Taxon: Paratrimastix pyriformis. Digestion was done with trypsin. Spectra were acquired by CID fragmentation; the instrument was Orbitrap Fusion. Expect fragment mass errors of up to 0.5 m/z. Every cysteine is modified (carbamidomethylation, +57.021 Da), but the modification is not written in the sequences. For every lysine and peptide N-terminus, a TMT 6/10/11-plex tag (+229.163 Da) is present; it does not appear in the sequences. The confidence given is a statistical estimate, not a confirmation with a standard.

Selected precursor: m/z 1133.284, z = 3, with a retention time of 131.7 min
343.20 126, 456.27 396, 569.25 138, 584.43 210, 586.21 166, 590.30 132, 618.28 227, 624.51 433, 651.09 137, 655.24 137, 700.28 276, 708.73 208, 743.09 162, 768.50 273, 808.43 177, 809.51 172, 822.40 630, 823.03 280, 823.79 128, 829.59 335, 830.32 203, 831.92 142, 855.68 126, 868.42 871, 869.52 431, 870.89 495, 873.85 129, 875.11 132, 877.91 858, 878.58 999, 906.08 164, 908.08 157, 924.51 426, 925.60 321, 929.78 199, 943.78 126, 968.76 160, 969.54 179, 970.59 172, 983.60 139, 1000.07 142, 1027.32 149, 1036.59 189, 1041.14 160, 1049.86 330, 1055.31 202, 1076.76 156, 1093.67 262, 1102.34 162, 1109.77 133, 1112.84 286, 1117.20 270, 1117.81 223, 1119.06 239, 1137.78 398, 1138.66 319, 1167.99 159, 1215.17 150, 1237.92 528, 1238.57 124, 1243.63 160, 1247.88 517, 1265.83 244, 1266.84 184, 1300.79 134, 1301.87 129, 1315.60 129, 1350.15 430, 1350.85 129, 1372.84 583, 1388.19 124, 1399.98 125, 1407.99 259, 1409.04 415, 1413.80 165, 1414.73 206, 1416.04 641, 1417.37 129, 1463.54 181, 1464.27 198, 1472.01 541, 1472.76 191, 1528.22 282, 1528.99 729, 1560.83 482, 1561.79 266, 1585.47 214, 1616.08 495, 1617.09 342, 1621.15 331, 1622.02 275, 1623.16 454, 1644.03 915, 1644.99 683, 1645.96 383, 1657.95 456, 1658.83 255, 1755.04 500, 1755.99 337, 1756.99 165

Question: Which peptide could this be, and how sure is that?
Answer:
1. LLQAIRPPEPAPMPPPYYPATPAPPPAYR	0.99

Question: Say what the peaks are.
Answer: 343.20: b1, 456.27: b2, 584.43: b3, 624.51: b9(2+), 651.09: y12(2+), 700.28: y6, 708.73: b11(2+), 768.50: b5, 829.59: y15(2+), 868.42: y8, 869.52: y8 13C, 870.89: b14(2+), 877.91: y16(2+) or y24(3+), 924.51: b6, 925.60: b6 13C, 943.78: y17(2+), 969.54: y9, 1049.86: b17(2+), 1137.78: y11, 1138.66: y11 13C, 1215.17: b20(2+), 1237.92: y23(2+), 1247.88: b9, 1265.83: b21(2+), 1300.79: y12, 1301.87: y12 13C, 1315.60: y24(2+), 1350.15: b23(2+), 1407.99: y26(2+), 1416.04: b11, 1472.01: y27(2+), 1560.83: y14, 1561.79: y14 13C, 1644.03: b13, 1644.99: b13 13C, 1657.95: y15, 1658.83: y15 13C, 1755.04: y16, 1755.99: y16 13C

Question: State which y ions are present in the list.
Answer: y6, y8, y9, y11, y12, y14, y15, y16, y17, y23, y24, y26 and y27.